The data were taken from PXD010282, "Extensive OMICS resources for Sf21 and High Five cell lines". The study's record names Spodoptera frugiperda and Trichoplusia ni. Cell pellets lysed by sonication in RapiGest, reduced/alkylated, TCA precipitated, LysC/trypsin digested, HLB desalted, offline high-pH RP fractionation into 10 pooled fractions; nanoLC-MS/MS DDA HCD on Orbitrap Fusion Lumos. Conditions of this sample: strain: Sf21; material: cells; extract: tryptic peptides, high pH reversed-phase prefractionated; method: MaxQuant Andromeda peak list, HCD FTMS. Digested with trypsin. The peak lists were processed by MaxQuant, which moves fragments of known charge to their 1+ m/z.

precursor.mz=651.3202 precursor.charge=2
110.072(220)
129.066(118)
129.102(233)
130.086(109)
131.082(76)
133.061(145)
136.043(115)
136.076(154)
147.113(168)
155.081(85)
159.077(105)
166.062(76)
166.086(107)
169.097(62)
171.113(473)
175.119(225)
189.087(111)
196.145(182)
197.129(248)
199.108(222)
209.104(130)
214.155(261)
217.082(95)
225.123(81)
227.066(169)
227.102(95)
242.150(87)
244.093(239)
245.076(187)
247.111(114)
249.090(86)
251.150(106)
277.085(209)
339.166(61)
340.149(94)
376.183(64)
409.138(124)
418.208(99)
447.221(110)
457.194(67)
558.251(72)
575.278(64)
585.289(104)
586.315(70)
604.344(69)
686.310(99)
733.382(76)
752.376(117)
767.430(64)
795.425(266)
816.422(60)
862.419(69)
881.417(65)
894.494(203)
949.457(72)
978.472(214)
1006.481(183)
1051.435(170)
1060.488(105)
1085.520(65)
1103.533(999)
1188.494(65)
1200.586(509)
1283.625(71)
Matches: {"TPPGSEEASLSAR": 0.99}
PTMs: none; Molecular formula: C53H88N16O22; Calculated mass: 1300.6259 Da; Explained intensity: 32%; Bonds covered: 8 of 12; Measured neutral mass: 1300.626 Da
Fragment matches:
110.072(220) "unknown"
129.066(118) "unknown"
129.102(233) "unknown"
130.086(109) "unknown"
131.082(76) "unknown"
133.061(145) "unknown"
136.043(115) "unknown"
136.076(154) "unknown"
147.113(168) "unknown"
155.081(85) "unknown"
159.077(105) "unknown"
166.062(76) "unknown"
166.086(107) "unknown"
169.097(62) "unknown"
171.113(473) "a2"
175.119(225) "y1"
189.087(111) "unknown"
196.145(182) "unknown"
197.129(248) "unknown"
199.108(222) "b2"
209.104(130) "unknown"
214.155(261) "unknown"
217.082(95) "unknown"
225.123(81) "unknown"
227.066(169) "unknown"
227.102(95) "unknown"
242.150(87) "unknown"
244.093(239) "unknown"
245.076(187) "unknown"
247.111(114) "unknown"
249.090(86) "unknown"
251.150(106) "unknown"
277.085(209) "unknown"
339.166(61) "int(PPGS)"
340.149(94) "unknown"
376.183(64) "unknown"
409.138(124) "unknown"
418.208(99) "unknown"
447.221(110) "unknown"
457.194(67) "unknown"
558.251(72) "unknown"
575.278(64) "unknown"
585.289(104) "unknown"
586.315(70) "unknown"
604.344(69) "y6"
686.310(99) "unknown"
733.382(76) "y7"
752.376(117) "unknown"
767.430(64) "unknown"
795.425(266) "unknown"
816.422(60) "unknown"
862.419(69) "y8"
881.417(65) "unknown"
894.494(203) "unknown"
949.457(72) "y9"
978.472(214) "unknown"
1006.481(183) "y10"
1051.435(170) "unknown"
1060.488(105) "unknown"
1085.520(65) "y11-H2O"
1103.533(999) "y11"
1188.494(65) "unknown"
1200.586(509) "y12"
1283.625(71) "unknown"
Likely interfering peptide: QIDELQQANDK (2+, m/z 651.32): y1 147.113, b2 242.150, y3 376.183, y4 447.221, y5 575.278, y7 816.422, y9 1060.488